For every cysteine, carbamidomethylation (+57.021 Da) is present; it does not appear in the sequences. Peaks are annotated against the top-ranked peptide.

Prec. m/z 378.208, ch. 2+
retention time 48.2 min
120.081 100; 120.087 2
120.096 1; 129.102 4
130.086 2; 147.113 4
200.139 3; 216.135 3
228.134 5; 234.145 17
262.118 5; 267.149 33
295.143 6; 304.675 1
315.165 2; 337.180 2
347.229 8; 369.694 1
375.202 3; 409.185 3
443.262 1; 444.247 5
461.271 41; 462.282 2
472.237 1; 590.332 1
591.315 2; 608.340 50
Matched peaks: F immonium at 120.08, y1-H2O at 129.10, y1-NH3 at 130.09, y1 at 147.11, a2 at 267.15, b2 at 295.14, y6²⁺ at 304.68, internal GSGL at 315.17, parent-NH3²⁺ at 369.69, y5-H2O at 443.26, y5-NH3 at 444.25, y5 at 461.27, y6-H2O at 590.33, y6-NH3 at 591.32, y6 at 608.34
Rank 1: FFGSGLK, probability 80%
Measured neutral mass: 754.401 Da

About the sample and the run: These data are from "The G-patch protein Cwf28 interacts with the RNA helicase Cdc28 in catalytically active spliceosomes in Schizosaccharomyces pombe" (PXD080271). Organism: Schizosaccharomyces pombe. Experimental condition: strain: h- cwf28-TAP::KanMX4; genotype: Cwf28 C-terminally TAP-tagged; material: tandem affinity purification eluate from cells; treatment: bait: Cwf28-TAP; medium: YE + 5S, 32 °C; extract: tandem affinity purification, tryptic digest. Digestion protease: trypsin. Acquisition: HCD on LTQ Orbitrap Elite.